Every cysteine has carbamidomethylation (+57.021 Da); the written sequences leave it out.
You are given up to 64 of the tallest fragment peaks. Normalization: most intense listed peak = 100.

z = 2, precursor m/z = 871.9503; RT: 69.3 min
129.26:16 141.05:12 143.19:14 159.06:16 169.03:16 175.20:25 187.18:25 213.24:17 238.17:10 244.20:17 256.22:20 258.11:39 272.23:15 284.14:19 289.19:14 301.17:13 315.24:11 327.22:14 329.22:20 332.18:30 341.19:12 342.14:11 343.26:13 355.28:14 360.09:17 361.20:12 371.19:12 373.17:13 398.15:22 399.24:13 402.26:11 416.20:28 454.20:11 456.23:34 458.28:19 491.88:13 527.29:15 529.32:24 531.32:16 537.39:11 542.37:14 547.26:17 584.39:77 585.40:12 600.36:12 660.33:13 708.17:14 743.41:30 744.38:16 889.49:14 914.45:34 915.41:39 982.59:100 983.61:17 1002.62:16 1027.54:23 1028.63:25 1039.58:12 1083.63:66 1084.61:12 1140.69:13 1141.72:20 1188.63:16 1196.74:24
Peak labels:
175.20 y1
456.23 y4
584.39 y5
982.59 y8
491.88 y8^2
1083.63 y9
542.37 y9^2
1196.74 y10
187.18 b2
258.11 b3
329.22 b4
416.20 b5
547.26 b6
660.33 b7
341.19 y3-18
169.03 b2-18
398.15 b5-18
529.32 b6-18
1027.54 b10-17
301.17 a4
743.41 b8-18 or y13^2
585.40 y5+i
983.61 y8+i
1084.61 y9+i
ID: N[Deamidated]AAASMITPWDKPAIR - 0.98
Modified residues: deamidation on N1
Chemical formula: C77H123N21O23S
Precursor error: +2.2 ppm
Backbone bonds with an ion: 10 of 15
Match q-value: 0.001
Protein match: Putative major capsid protein (SPN3US_0075, G5DEG8)
Protein positions: 514-529
Organism: Salmonella phage
Observed mass: 1741.886 Da

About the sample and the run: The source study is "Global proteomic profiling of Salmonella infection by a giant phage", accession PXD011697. Sample source (organism): Salmonella phage SPN3US. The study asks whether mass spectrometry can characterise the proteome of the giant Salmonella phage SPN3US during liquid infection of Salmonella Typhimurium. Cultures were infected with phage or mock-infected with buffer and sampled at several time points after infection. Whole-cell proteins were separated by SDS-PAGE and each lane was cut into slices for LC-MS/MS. The sample: material: cells; medium: M9CA medium with glucose. The digest was prepared with trypsin. These spectra were measured on Orbitrap Fusion Lumos. MS2 resolution: low (0.5 m/z tolerance).